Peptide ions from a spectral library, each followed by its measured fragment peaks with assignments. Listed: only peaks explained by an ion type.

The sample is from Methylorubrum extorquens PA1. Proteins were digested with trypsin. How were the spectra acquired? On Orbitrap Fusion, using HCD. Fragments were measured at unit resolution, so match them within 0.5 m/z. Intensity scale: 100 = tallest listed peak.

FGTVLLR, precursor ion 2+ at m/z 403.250
• 175.1	77 [y1]
• 177.0	39 [a2]
• 271.2	15 [y2-NH3]
• 288.1	76 [b3-H2O or y2]
• 306.2	20 [b3]
• 320.8	96 [y6-H2O^2]
• 384.3	20 [y3-NH3]
• 500.4	82 [y4]
• 501.3	23 [y4 isotope]
• 601.4	61 [y5]
• 602.4	19 [y5 isotope]
• 640.5	60 [y6-H2O]
• 658.5	100 [y6]
• 659.5	22 [y6 isotope]
Conf.: 0.98

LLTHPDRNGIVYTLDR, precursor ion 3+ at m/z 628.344
• 110.2	4 [Imm-H]
• 175.1	10 [y1]
• 199.2	11 [a2]
• 227.2	5 [b2]
• 465.3	3 [b4]
• 502.8	4 [b9^2]
• 519.6	15 [y13^3]
• 553.4	12 [y14^3]
• 559.7	8 [b10^2]
• 603.9	6 [y10^2]
• 609.0	6 [b11^2]
• 622.6	17 [parent-H2O^3]
• 667.4	9 [y5]
• 668.4	5 [y5 isotope]
• 710.2	100 [y12^2]
• 766.5	9 [y6]
• 767.5	3 [y6 isotope]
• 778.7	22 [y13^2]
• 828.7	21 [y14^2]
Conf.: 0.99

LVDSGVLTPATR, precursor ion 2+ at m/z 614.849
• 185.1	100 [a2]
• 213.2	31 [b2]
• 328.1	32 [b3]
• 444.3	44 [y4]
• 445.3	6 [y4 isotope]
• 472.3	22 [b5]
• 545.3	46 [y5]
• 546.3	8 [y5 isotope]
• 571.3	13 [b6]
• 658.4	99 [y6]
• 659.5	18 [y6 isotope]
• 757.5	13 [y7]
• 814.5	25 [y8]
• 815.5	7 [y8 isotope]
• 901.6	29 [y9]
• 902.5	15 [y9 isotope]
• 1016.6	66 [y10]
• 1017.5	24 [y10 isotope]
Conf.: 0.99